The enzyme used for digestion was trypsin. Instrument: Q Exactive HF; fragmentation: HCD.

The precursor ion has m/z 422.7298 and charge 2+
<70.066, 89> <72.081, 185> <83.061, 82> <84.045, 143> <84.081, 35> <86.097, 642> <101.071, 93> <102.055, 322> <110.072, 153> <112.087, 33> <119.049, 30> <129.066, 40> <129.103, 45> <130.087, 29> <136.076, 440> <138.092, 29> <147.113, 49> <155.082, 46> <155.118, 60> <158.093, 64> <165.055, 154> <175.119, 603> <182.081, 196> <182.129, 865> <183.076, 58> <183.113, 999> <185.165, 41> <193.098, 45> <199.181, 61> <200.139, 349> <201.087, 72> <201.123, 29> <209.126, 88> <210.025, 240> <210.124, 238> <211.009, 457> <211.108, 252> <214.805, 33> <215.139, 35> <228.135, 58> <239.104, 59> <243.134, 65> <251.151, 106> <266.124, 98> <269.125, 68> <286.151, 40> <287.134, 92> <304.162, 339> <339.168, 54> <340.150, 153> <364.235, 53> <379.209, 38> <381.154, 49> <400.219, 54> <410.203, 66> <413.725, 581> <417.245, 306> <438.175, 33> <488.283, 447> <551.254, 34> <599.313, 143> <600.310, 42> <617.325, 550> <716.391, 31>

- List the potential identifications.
  - QVEALER: 0.98

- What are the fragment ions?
  Imm-V: 72.081
Imm-E-H2O: 84.045
Imm-L/I: 86.097
a1: 101.071
Imm-E: 102.055
Imm-R-NH3: 112.087
y1-NH3: 158.093
y1: 175.119
int. EA-H2O: 183.076
a2: 200.139
int. EA: 201.087
b2-H2O: 210.124
b2-NH3: 211.108
int. LE-CO: 215.139
b2: 228.135
int. LE: 243.134
y2-H2O: 286.151
y2-NH3: 287.134
y2: 304.162
b3-H2O: 339.168
b3-NH3: 340.150
y3-NH3: 400.219
b4-H2O: 410.203
prec-H2O(2+): 413.725
y3: 417.245
y4: 488.283
y5-H2O: 599.313
y5: 617.325
y6: 716.391

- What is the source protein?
  Rootletin (Crocc, Q8CJ40, Mus musculus), residues 861 to 867; it is shared, with other genes numbering 1.

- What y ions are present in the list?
  y1, y2, y3, y4, y5 and y6.

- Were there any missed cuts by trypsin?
  Zero.